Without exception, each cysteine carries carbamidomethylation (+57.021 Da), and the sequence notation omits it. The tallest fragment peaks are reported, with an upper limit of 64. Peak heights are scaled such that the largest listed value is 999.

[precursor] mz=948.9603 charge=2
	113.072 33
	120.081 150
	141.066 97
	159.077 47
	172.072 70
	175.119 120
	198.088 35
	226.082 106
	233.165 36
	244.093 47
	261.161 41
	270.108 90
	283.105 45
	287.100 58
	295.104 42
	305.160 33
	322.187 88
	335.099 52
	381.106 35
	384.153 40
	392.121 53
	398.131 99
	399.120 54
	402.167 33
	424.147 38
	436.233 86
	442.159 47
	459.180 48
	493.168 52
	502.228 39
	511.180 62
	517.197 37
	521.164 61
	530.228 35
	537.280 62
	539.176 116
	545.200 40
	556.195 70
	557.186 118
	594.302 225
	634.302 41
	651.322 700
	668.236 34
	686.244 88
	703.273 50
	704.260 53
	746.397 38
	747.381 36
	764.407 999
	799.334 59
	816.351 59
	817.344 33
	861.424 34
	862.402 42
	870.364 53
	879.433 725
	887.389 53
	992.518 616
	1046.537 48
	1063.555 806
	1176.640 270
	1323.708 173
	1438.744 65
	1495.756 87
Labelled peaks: 175.119 (y1 +R) | 322.187 (y2 +F) | 436.233 (y3 +N) | 537.280 (y4 +T) | 594.302 (y5 +G) | 651.322 (y6 +G) | 764.407 (y7 +L) | 879.433 (y8 +D) | 992.518 (y9 +L) | 1063.555 (y10 +A) | 1176.640 (y11 +L) | 1323.708 (y12 +F) | 1438.744 (y13 +D) | 1495.756 (y14 +G) | 159.077 (b2 +GT) | 402.167 (b4 +EN) | 459.180 (b5 +G) | 305.160 (y2-17) | 746.397 (y7-18) | 747.381 (y7-17) | 861.424 (y8-18) | 862.402 (y8-17) | 1046.537 (y10-17) | 141.066 (b2-18) | 270.108 (b3-18) | 384.153 (b4-18) | 442.159 (b5-17) | 557.186 (b6-17) | 703.273 (b7-18) | 704.260 (b7-17) | 816.351 (b8-18) | 817.344 (b8-17) | 887.389 (b9-18) | 172.072 (NG internal) | 226.082 (EN-18 internal) | 233.165 (FL-28 internal) | 244.093 (EN internal) | 261.161 (FL internal) | 287.100 (NGD internal) | 120.081 (imm(F))
Best candidate: GTENGDFLALDLGGTNFR
ID confidence: 99%
Intensity explained: 84%; Backbone bonds with an ion: 15 of 17; Protein's organism: Homo sapiens; Precursor neutral mass: 1895.906 Da; Residues whose order the peaks leave open: G1-T2, E3-N4

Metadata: The sample was obtained from Homo sapiens. Fragmented by HCD.